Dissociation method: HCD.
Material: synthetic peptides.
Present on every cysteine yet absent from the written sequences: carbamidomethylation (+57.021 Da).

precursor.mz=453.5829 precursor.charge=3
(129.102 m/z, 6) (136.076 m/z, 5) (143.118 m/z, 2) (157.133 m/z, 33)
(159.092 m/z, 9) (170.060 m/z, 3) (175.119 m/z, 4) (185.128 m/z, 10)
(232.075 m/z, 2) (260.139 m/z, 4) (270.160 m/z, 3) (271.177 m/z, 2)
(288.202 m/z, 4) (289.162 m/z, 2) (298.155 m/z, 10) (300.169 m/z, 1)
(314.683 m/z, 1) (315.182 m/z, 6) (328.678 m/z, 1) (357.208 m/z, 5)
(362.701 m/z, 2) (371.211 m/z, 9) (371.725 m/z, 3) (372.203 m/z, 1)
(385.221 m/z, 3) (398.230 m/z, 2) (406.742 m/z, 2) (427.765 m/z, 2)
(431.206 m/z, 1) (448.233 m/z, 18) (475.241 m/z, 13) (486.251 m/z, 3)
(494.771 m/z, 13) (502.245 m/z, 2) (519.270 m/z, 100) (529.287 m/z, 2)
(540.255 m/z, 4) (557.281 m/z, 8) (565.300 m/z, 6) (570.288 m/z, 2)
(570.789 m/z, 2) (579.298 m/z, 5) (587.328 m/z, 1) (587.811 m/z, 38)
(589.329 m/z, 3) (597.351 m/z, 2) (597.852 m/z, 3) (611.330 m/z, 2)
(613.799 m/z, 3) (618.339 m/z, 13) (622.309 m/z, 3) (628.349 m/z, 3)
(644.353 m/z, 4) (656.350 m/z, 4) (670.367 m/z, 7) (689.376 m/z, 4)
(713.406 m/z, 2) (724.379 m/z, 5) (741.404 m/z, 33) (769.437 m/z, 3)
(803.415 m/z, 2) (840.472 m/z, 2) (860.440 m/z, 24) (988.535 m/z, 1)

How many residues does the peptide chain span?
The peptide is 12 residues long.

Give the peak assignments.
175.119 = y1 +R | 288.202 = y2 +L | 448.233 = y3 +C | 519.270 = y4 +A | 260.139 = y4++ | 618.339 = y5 +V | 689.376 = y6 +A | 803.415 = y7 +N | 860.440 = y8 +G | 988.535 = y9 +K | 494.771 = y9++ | 587.811 = y10++ +W | 644.353 = y11++ +L | 185.128 = b2 +AL | 371.211 = b3 +W | 670.367 = b6 +KGN | 741.404 = b7 +A | 840.472 = b8 +V | 271.177 = y2-NH3 | 431.206 = y3-NH3 | 502.245 = y4-NH3 | 579.298 = y10-NH3++ | 724.379 = b7-NH3 | 157.133 = a2 | 713.406 = a7 | 232.075 = AC internal | 300.169 = LW internal | 315.182 = WK internal | 372.203 = WKG internal | 159.092 = Imm-W

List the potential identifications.
1. ALWKGNAVACLR (high, 99%)

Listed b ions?
b2, b3, b6, b7 and b8.